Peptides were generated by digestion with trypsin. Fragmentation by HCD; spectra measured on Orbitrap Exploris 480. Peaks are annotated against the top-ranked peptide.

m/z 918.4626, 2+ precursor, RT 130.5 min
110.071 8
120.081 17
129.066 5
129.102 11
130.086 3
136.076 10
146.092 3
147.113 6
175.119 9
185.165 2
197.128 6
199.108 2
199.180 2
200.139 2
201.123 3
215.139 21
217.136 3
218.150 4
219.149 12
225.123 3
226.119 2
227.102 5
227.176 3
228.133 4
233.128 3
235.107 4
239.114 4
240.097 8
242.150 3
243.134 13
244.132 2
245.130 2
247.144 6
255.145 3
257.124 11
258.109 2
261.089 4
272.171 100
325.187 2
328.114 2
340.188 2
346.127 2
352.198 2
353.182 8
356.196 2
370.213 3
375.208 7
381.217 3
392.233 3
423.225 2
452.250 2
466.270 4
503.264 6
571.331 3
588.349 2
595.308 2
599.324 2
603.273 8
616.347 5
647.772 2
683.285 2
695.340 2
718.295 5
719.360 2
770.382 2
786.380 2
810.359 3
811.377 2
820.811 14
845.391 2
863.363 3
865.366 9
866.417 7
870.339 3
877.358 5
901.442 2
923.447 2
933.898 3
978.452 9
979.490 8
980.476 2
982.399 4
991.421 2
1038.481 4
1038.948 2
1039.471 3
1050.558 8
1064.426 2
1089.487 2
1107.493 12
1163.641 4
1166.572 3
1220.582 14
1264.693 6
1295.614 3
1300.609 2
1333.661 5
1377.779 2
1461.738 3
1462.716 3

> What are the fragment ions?
* 175.12 = y1
* 272.17 = y2
* 603.27 = y5
* 718.30 = y6
* 865.37 = y7
* 978.45 = y8
* 1107.49 = y9
* 1220.58 = y10
* 1333.66 = y11
* 1461.74 = y12
* 247.14 = b2
* 375.21 = b3
* 503.26 = b4
* 616.35 = b5
* 255.15 = y2-NH3
* 1089.49 = y9-H2O
* 786.38 = y13-H2O^2
* 599.32 = b5-NH3
* 219.15 = a2
* 588.35 = a5
* 199.18 = int LL-CO
* 200.14 = int VQ-CO
* 215.14 = int LE-CO
* 225.12 = int LE-H2O
* 227.18 = int LL
* 228.13 = int VQ
* 242.15 = int QL
* 243.13 = int LE
* 257.12 = int QQ
* 356.20 = int VQQ
* 120.08 = immonium F

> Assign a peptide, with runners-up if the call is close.
#1 FVQQLLELFDSEDPR	0.99

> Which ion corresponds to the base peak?
That's y2 at m/z 272.171, in other words the last 2 residues (PR), charge 1+.

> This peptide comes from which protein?
Serine/threonine-protein phosphatase 2A 56 kDa regulatory subunit alpha isoform (Ppp2r5a, Q6PD03), residues 188 to 202.